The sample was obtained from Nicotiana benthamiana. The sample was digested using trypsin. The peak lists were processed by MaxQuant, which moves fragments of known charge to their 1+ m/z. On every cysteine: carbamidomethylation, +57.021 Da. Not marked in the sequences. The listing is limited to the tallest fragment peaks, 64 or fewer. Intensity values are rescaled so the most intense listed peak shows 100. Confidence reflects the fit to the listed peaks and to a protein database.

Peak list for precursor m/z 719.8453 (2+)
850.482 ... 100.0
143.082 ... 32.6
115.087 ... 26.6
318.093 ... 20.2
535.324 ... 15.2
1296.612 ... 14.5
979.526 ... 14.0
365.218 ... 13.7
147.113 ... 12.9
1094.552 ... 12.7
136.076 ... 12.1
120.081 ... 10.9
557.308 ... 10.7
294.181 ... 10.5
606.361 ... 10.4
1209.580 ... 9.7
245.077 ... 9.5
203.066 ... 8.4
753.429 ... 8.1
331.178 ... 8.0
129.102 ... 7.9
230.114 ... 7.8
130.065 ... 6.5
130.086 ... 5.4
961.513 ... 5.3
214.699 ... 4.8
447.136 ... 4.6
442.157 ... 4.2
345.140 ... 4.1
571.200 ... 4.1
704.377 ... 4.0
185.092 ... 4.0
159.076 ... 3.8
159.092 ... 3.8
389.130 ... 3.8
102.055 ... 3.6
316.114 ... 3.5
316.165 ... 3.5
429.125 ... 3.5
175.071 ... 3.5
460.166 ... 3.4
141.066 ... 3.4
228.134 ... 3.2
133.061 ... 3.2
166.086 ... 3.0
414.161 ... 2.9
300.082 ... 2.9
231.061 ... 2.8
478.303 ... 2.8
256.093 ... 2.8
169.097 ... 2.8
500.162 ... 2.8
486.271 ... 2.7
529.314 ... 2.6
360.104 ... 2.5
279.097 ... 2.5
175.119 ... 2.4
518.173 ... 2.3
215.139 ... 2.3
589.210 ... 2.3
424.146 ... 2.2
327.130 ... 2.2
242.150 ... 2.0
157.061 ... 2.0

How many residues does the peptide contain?
A total of 14 residues.

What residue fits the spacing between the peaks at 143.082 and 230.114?
Difference 87.032, in line with serine (S) (residue mass 87.032).

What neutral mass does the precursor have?
It is 1437.676 Da, since (m/z − 1.00728) × 2 gives that value.

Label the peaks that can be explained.
147.11 is y1 +K, 294.18 is y2 +F, 365.22 is y3 +A, 478.30 is y4 +L, 535.32 is y5 +G, 606.36 is y6 +A, 753.43 is y7 +F, 850.48 is y8 +P, 979.53 is y9 +E, 1094.55 is y10 +D, 1209.58 is y11 +D, 1296.61 is y12 +S, 143.08 is b2 +AA, 230.11 is b3 +S, 345.14 is b4 +D, 460.17 is b5 +D, 589.21 is b6 +E, 129.10 is y1-H2O, 130.09 is y1-NH3, 961.51 is y9-H2O, 327.13 is b4-H2O, 442.16 is b5-H2O, 571.20 is b6-H2O, 115.09 is a2, 141.07 is AS-H2O internal, 159.08 is AS internal, 175.07 is SD-CO internal, 203.07 is SD internal, 231.06 is DD internal, 242.15 is AGL internal, 245.08 is DE internal, 300.08 is SDD-H2O internal, 316.17 is PFA internal, 318.09 is SDD internal, 360.10 is DDE internal, 389.13 is ASDD internal, 447.14 is SDDE internal, 486.27 is PFAGL internal, 557.31 is PFAGLA internal, 102.06 is imm. E, 120.08 is imm. F

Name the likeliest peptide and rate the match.
AASDDEPFAGLAFK
How sure: secure

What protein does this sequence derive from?
Elongation factor G, chloroplastic (LOC104240659, A0A1U7XP58, Nicotiana sylvestris), residues 390 to 403; number of other genes with the same peptide: 3.

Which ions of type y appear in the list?
y1, y2, y3, y4, y5, y6, y7, y8, y9, y10, y11 and y12.

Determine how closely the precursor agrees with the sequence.
The m/z should be 719.8461 in theory, so the error is -1.1 ppm.